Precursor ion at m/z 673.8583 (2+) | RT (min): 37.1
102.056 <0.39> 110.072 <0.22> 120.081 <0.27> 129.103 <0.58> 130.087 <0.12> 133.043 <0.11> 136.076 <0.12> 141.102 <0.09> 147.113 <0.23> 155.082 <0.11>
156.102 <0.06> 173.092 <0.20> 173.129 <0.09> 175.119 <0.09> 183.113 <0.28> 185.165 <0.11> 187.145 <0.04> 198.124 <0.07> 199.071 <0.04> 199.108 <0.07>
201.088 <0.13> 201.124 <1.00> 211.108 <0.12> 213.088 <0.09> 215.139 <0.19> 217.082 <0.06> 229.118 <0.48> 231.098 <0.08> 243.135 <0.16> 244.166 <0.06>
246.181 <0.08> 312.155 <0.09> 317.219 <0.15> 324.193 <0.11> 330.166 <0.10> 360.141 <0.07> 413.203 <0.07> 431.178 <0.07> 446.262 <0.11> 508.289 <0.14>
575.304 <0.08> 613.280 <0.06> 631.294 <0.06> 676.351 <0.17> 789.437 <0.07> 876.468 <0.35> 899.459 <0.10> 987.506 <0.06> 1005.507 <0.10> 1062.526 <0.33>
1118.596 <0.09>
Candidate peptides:
1) EVLESLTEEAVK	99%
Modified residues: none
Mass error: +3.2 ppm
Source protein: Alpha-2-macroglobulin (A2M, F6RI47)
Peak annotations: {"201.124": "a2", "129.103": "y1-H2O", "229.118": "b2", "102.056": "a1", "876.468": "y8", "147.113": "y1", "173.092": "int(EA-CO)", "215.139": "int(LT)", "676.351": "y6", "243.135": "int(LE)", "317.219": "y3", "201.088": "int(EA)", "130.087": "y1-NH3", "211.108": "b2-H2O", "446.262": "y4", "324.193": "b3-H2O", "330.166": "y6-NH3(2+)", "1005.507": "y9", "213.088": "int(TE-H2O)", "1118.596": "y10", "231.098": "int(TE)", "246.181": "y2", "575.304": "y5", "360.141": "int(TEE)", "431.178": "int(TEEA)", "789.437": "y7", "217.082": "int(ES)", "987.506": "y9-H2O", "187.145": "int(LT-CO)", "199.071": "int(ES-H2O)"}

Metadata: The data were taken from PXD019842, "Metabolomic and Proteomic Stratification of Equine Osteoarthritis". Organism(s): Equus caballus. Sample details: material: synovial fluid; extract: native (no depletion). The sample was digested using trypsin. For these measurements the instrument was Q Exactive.